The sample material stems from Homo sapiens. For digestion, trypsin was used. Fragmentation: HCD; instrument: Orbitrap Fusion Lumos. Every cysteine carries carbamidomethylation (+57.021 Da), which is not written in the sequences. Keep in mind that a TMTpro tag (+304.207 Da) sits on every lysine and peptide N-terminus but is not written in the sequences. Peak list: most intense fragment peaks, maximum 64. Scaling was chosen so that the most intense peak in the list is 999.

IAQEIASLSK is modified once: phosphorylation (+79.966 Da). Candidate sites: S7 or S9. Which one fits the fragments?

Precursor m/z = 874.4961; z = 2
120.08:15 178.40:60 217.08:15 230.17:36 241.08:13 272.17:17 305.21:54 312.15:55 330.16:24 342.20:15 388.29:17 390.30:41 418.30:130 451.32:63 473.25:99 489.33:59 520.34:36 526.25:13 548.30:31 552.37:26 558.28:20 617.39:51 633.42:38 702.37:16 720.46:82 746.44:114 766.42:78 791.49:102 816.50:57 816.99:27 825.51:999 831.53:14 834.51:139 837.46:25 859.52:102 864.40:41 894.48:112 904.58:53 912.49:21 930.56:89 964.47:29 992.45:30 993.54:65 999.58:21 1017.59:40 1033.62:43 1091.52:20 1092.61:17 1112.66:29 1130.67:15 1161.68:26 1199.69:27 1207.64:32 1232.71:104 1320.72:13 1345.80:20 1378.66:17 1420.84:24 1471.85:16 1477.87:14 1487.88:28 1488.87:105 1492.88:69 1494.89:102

Supporting ion data: b7 at 1017.59 and b8 at 1130.67. Fit: S9, not S7. The residue carrying it is S9: IAQEIASLS[+79.9663]K.

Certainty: high, 99%
Ions assigned: 825.51 (precursor-H3PO4++), 418.30 (b1), 746.44 (b4), 1232.71 (y9-H3PO4), 859.52 (b5), 791.49 (y5-H3PO4), 930.56 (b6), 720.46 (y4-H3PO4), 451.32 (y1), 489.33 (b2), 305.21 (cleaved tag), 904.58 (y6-H3PO4), 617.39 (b3), 1033.62 (y7-H3PO4), 390.30 (a1), 1017.59 (b7), 633.42 (y3-H3PO4), 520.34 (y2-H3PO4), 1112.66 (b8-H2O), 1199.69 (b9-H3PO4), 1161.68 (y8-H3PO4), 999.58 (b7-H2O), 1130.67 (b8), 831.53 (a5)